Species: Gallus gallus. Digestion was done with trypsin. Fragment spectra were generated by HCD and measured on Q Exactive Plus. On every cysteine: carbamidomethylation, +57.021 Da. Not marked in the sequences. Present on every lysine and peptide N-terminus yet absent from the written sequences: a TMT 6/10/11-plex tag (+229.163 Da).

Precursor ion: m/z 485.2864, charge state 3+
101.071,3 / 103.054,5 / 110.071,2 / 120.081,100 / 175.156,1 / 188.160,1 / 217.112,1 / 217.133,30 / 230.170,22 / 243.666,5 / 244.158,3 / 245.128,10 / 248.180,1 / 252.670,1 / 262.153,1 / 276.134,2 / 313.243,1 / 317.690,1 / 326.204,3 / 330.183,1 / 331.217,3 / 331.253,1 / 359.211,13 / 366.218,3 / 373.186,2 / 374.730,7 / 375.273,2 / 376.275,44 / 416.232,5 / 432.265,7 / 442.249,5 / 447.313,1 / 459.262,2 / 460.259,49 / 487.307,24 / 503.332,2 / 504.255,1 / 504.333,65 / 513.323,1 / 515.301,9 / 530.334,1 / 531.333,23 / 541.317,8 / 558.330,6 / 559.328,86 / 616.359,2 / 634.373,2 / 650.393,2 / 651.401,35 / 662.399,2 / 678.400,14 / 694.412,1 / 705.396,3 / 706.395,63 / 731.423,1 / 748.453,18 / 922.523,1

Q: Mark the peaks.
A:
m/z 101.071: imm(Q)
m/z 120.081: imm(F)
m/z 217.133: internal FP-CO
m/z 230.170: whole tag
m/z 244.158: y(2)-NH3 2+
m/z 245.128: internal FP
m/z 252.670: y(2) 2+
m/z 276.134: internal FQ
m/z 317.690: y(3)-NH3 2+
m/z 326.204: y(3) 2+
m/z 331.217: a(1)
m/z 359.211: b(1)
m/z 366.218: y(4)-NH3 2+
m/z 373.186: internal PFQ
m/z 374.730: y(4) 2+
m/z 376.275: y(1)
m/z 432.265: a(2)
m/z 442.249: b(2)-H2O
m/z 460.259: b(2)
m/z 487.307: y(2)-NH3
m/z 504.333: y(2)
m/z 531.333: a(3)
m/z 541.317: b(3)-H2O
m/z 559.328: b(3)
m/z 634.373: y(3)-NH3
m/z 651.401: y(3)
m/z 678.400: a(4)
m/z 706.395: b(4)
m/z 731.423: y(4)-NH3
m/z 748.453: y(4)

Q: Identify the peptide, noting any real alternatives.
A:
* ETVFPFQK - 99%

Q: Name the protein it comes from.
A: Beta-galactoside-binding lectin (CG-1B, P07583), residues 76 to 83 (not unique: other genes encoding it, 1).

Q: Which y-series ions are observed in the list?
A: y1, y2, y3 and y4.